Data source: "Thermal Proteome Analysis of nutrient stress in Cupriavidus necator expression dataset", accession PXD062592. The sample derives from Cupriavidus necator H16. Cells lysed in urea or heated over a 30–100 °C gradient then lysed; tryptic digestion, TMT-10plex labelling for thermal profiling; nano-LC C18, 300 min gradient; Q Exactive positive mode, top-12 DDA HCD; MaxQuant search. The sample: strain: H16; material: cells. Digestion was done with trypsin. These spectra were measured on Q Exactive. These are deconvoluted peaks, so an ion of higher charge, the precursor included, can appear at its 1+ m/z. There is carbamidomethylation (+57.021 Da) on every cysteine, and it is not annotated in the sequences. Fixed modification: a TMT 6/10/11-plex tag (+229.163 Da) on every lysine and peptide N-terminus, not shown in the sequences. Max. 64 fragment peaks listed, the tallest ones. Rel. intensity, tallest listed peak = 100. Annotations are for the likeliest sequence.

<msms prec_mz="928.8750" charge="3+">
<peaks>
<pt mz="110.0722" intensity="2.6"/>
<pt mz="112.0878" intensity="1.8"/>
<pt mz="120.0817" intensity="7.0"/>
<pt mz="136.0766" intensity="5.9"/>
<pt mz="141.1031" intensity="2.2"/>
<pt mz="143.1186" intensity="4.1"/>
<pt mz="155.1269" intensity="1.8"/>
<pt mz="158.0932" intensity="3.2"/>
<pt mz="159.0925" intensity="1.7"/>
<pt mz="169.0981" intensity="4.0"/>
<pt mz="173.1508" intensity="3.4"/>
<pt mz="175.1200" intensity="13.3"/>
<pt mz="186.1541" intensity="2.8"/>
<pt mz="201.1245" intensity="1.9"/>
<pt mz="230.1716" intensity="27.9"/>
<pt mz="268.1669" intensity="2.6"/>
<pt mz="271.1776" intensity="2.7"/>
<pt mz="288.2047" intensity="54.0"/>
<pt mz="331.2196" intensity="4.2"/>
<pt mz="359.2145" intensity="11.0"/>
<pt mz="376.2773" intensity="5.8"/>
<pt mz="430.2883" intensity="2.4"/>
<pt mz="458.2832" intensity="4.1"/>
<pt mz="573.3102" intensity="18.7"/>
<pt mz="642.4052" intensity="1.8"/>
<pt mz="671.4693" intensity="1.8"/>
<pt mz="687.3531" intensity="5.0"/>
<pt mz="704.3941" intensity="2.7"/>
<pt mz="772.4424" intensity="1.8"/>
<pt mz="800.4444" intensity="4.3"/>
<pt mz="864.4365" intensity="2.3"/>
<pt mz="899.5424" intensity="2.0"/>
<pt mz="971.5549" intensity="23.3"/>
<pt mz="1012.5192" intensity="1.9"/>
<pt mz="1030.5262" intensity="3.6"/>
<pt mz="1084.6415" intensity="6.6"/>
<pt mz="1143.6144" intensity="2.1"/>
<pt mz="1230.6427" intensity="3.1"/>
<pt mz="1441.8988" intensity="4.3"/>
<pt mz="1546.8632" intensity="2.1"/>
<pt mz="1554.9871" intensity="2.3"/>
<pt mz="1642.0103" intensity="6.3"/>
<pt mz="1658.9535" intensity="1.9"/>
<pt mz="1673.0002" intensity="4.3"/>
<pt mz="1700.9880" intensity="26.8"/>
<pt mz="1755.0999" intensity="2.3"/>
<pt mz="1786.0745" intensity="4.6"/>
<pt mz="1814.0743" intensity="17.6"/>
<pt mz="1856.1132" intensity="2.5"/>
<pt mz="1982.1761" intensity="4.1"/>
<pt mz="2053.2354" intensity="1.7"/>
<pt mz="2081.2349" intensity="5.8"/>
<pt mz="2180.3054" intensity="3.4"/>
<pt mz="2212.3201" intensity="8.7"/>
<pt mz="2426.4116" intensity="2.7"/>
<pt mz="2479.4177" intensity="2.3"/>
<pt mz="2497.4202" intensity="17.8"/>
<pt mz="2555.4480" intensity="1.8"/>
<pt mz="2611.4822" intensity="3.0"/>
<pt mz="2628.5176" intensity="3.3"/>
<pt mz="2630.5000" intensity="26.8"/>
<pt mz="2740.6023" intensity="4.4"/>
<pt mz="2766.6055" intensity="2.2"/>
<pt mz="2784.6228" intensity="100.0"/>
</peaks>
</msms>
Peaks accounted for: y1 +R = 175.1200; y2 +L = 288.2047; y6 = 704.3941; y9 +PAV = 971.5549; y10 +L = 1084.6415; y11 +K = 1441.8988; y12 +L = 1554.9871; y13 +S = 1642.0103; y14 +L = 1755.0999; y19 = 2212.3201; y21 +VD = 2426.4116; b1 +E = 359.2145; b2 +V = 458.2832; b3 +D = 573.3102; b5 +GG = 687.3531; b6 +L = 800.4444; b8 +ET = 1030.5262; b9 +L = 1143.6144; b10 +S = 1230.6427; b12 +LK = 1700.9880; b13 +L = 1814.0743; b15 +PA = 1982.1761; b16 +V = 2081.2349; b17 +V = 2180.3054; b20 +TTD = 2497.4202; y1-NH3 = 158.0932; y2-NH3 = 271.1776; b8-H2O = 1012.5192; b20-H2O = 2479.4177; a1 = 331.2196; a2 = 430.2883; a6 = 772.4424; a12 = 1673.0002; a13 = 1786.0745; a16 = 2053.2354; prec = 2784.6228; internal PA-CO = 141.1031; internal PA = 169.0981; internal LS = 201.1245; internal PAV = 268.1669; internal LSLK = 671.4693; imm R-NH3 = 112.0878; intact tag = 230.1716
Peptide: EVDGGLETLSLKLPAVVTTDLR
Reliability: 99%
Alternative assignments: -
Mods: only the fixed ones; Mass error: -0.7 ppm; Bonds covered: 16 of 21; Protein: Electron transfer flavoprotein subunit beta (fixA, Q0KDG0); Species: Cupriavidus necator; Neutral mass: 2783.603 Da; Order not shown by the fragments: E7-T8, P14-A15, T18-D20